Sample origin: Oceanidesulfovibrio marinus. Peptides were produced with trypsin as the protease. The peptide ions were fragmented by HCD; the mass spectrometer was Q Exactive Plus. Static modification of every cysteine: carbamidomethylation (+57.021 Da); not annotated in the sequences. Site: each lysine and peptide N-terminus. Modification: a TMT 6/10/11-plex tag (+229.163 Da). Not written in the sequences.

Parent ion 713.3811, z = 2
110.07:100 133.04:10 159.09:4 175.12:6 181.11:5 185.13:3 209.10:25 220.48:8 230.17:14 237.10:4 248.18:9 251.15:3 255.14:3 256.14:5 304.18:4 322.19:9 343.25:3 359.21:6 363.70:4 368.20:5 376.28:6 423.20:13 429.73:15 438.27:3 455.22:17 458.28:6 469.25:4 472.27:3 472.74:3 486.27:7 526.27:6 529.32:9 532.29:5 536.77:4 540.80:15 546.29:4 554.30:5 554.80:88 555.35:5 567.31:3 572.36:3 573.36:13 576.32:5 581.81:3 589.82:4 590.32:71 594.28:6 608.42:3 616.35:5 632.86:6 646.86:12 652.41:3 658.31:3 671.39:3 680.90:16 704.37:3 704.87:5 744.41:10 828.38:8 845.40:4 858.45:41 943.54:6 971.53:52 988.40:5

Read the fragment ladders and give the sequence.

At charge 2+, a precursor m/z of 713.3811 gives a neutral mass of 1424.748 Da.

b series, read from the N-terminus, starting from a proton (1.007):
b1 359.21: +358.20 = E with the terminal +229.16
b2 458.28: +99.07 = V
b3 529.32: +71.04 = A
b4 616.35: +87.03 = S
b5 744.41: +128.06 = Q
b6 858.45: +114.04 = N
b7 971.53: +113.08 = L/I
From: last b ion; to: whole peptide (MH+ - H2O); difference: 436.21 = a gap that this step does not resolve

That gives EVASQNL[436.21]; these steps do not settle the rest. Read L as L or I.

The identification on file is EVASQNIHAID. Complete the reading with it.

- HAID: calculated 436.207, observed 436.21
The whole peptide comes to 1424.746 Da, against 1424.748 measured.

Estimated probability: 99%
What each peak is:
110.07	H immonium
181.11	HA-CO internal
185.13	AI internal
209.10	HA internal
230.17	cleaved tag
251.15	IH internal
322.19	IHA internal
359.21	b1
455.22	y4
458.28	b2
529.32	b3
546.29	b8-NH3++
554.80	b8++
581.81	b9-NH3++
590.32	b9++
616.35	b4
646.86	b10++
704.37	parent-H2O++
704.87	parent-NH3++
744.41	b5
858.45	b6
943.54	a7
971.53	b7